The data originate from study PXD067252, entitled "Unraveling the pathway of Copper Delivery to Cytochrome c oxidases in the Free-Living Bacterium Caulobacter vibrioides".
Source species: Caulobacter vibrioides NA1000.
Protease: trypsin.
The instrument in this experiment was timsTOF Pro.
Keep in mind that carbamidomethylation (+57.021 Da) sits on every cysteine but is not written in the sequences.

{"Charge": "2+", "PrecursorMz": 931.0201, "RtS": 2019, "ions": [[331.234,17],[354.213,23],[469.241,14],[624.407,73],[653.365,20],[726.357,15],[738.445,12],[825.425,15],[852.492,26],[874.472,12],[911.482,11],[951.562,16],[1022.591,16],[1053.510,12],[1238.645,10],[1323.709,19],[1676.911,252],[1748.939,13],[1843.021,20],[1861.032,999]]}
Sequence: LAPQKDWAVNNPPVLAK [99%]
PTMs: none
Calculated monoisotopic mass: 1860.0258 Da
Share of listed intensity explained: 95%
Bond coverage: 10 of 16
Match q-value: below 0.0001
Organism: Caulobacter vibrioides
Residues whose order the peaks leave open: P3-K5, P12-V14, L15-K17
Fragment assignments: 331.234: y3 | 354.213: int. PQK | 469.241: int. PQKD | 624.407: y6 | 653.365: b6 | 726.357: int. PQKDWA | 738.445: y7 | 852.492: y8 | 874.472: y16++ | 951.562: y9 | 1022.591: y10 | 1323.709: y12 | 1676.911: y15 | 1861.032: precursor